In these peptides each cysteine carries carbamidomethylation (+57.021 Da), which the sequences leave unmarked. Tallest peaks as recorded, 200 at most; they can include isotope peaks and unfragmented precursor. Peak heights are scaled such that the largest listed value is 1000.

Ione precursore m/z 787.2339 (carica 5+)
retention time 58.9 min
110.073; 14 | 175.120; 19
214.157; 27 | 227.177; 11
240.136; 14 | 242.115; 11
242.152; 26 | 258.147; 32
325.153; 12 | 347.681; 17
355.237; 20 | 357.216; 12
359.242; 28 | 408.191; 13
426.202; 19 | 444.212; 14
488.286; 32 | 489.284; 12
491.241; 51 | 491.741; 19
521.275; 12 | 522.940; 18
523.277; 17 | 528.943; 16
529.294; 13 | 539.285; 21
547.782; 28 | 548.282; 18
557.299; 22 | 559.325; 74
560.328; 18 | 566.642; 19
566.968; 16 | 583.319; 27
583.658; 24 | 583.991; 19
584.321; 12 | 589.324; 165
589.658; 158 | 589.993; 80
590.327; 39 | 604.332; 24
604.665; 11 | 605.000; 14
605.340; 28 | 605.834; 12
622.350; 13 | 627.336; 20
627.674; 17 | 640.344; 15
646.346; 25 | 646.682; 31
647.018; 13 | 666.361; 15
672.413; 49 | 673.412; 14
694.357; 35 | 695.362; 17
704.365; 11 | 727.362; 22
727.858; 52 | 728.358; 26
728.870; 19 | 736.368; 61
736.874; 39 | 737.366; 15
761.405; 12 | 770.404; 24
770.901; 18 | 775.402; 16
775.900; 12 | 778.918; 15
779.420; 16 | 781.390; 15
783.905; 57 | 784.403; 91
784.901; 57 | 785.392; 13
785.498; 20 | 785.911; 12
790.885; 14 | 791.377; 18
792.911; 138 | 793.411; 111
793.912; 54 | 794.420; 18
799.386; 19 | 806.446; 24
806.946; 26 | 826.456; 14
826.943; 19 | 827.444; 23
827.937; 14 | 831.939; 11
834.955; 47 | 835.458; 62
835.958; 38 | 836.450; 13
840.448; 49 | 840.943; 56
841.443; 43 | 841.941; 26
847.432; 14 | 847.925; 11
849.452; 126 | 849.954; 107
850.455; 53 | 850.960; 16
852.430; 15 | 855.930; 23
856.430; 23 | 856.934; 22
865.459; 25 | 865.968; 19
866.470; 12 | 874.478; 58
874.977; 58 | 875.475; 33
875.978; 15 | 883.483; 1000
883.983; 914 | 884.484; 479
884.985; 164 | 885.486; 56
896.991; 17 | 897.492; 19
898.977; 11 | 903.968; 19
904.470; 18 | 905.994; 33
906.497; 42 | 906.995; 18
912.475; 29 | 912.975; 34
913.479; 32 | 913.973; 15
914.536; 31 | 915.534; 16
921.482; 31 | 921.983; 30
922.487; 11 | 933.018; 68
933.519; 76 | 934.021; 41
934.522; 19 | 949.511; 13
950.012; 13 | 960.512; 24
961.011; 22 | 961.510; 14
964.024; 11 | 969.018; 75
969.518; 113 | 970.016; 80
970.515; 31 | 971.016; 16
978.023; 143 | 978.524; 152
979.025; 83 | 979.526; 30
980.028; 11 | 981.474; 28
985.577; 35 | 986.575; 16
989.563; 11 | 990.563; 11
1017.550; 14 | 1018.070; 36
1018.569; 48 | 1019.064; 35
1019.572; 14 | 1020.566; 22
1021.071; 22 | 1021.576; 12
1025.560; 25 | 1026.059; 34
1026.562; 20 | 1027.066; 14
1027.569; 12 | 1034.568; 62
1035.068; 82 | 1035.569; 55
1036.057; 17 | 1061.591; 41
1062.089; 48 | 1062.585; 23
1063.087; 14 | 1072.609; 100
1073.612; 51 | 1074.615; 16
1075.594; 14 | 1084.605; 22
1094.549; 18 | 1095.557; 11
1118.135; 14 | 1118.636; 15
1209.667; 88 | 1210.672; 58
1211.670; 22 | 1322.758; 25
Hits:
- QLLQSAHKESSFDIILSGLVPGSTTLHSAEILAEIAR (99%)
Mods: none
Backbone bonds with an ion: 23 of 36
Ion assignments: 110.073 immonium H, 175.120 y1, 214.157 a2, 227.177 int(LL), 240.136 int(KE-H2O), 242.115 int(PGS), 242.152 b2, 258.147 int(KE), 355.237 b3, 357.216 int(SGLV), 359.242 y3, 444.212 int(PGSTT), 488.286 y4, 528.943 b14+++, 557.299 int(PGSTTL), 559.325 y5, 560.328 y5 isotope, 566.642 b15+++, 589.324 y17+++, 589.658 y17+++ isotope, 589.993 y17+++ 2nd isotope, 590.327 y17+++ 3rd isotope, 604.332 b16+++, 604.665 b16+++ isotope, 605.000 b16+++ 2nd isotope, 605.340 y11++, 622.350 y18+++, 672.413 y6, 673.412 y6 isotope, 727.362 b13-H2O++, 727.858 b13-NH3++, 728.358 b13-NH3++ isotope, 736.368 b13++, 736.874 b13++ isotope, 761.405 b7-NH3, 783.905 b14-H2O++, 784.403 b14-NH3++, 784.901 b14-NH3++ isotope, 785.498 y7, 792.911 b14++, 793.411 b14++ isotope, 793.912 b14++ 2nd isotope, 794.420 b14++ 3rd isotope, 806.446 y15++, 806.946 y15++ isotope, 834.955 y16++, 835.458 y16++ isotope, 835.958 y16++ 2nd isotope, 840.448 b15-H2O++, 840.943 b15-NH3++, 841.443 b15-NH3++ isotope, 841.941 b15-NH3++ 2nd isotope, 849.452 b15++, 849.954 b15++ isotope, 850.455 b15++ 2nd isotope, 850.960 b15++ 3rd isotope, 874.478 y17-H2O++, 874.977 y17-H2O++ isotope, 875.475 y17-H2O++ 2nd isotope, 875.978 y17-H2O++ 3rd isotope, 883.483 y17++, 883.983 y17++ isotope, 884.484 y17++ 2nd isotope, 884.985 y17++ 3rd isotope, 896.991 b16-H2O++, 897.492 b16-H2O++ isotope, 905.994 b16++, 906.497 b16++ isotope, 906.995 b16++ 2nd isotope, 914.536 y8, 915.534 y8 isotope, 933.018 y18++, 933.519 y18++ isotope, 934.021 y18++ 2nd isotope, 934.522 y18++ 3rd isotope, 949.511 b17++, 950.012 b17++ isotope, 969.018 b18-H2O++, 969.518 b18-NH3++, 970.016 b18-NH3++ isotope, 970.515 b18-NH3++ 2nd isotope, 971.016 b18-NH3++ 3rd isotope, 978.023 b18++, 978.524 b18++ isotope, 979.025 b18++ 2nd isotope, 979.526 b18++ 3rd isotope, 985.577 y9, 986.575 y9 isotope, 989.563 y19++, 1017.550 b9-H2O, 1018.070 y20++, 1018.569 y20++ isotope, 1019.064 y20++ 2nd isotope, 1019.572 y20++ 3rd isotope, 1025.560 b19-H2O++, 1026.059 b19-H2O++ isotope, 1026.562 b19-H2O++ 2nd isotope, 1027.066 b19-H2O++ 3rd isotope, 1034.568 b19++, 1035.068 b19++ isotope, 1035.569 b19++ 2nd isotope, 1061.591 y21++, 1062.089 y21++ isotope, 1062.585 y21++ 2nd isotope, 1063.087 y21++ 3rd isotope, 1072.609 y10, 1073.612 y10 isotope, 1074.615 y10 2nd isotope, 1075.594 b20-NH3++, 1118.135 y22++, 1118.636 y22++ isotope, 1209.667 y11, 1210.672 y11 isotope, 1211.670 y11 2nd isotope, 1322.758 y12

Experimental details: Species sampled: Homo sapiens. The protease used was trypsin. For these spectra the fragmentation method was HCD.